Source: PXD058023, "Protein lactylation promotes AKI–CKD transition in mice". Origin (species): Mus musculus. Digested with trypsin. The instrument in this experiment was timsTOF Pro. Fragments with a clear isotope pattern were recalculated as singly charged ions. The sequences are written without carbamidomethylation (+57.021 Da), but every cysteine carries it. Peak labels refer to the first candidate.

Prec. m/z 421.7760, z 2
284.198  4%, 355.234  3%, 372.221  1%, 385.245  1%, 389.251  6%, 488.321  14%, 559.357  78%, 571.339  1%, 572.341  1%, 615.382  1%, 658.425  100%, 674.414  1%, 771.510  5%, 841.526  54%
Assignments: 389.251 is y2; 488.321 is y3; 559.357 is y4; 658.425 is y5; 771.510 is y6; 284.198 is b3; 355.234 is b4; 372.221 is y2-NH3; 385.245 is internal AVK[hydroxyisobutyryl]
Ranking:
- ALVAVK[hydroxyisobutyryl]R | probable
Mods: hydroxyisobutyrylation on K6 | Chemical formula: C38H71N11O10 | Calculated mass: 841.5385 Da | Precursor mass error: -1.3 ppm | Matched intensity: 78% | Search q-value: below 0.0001 | Neutral mass: 841.537 Da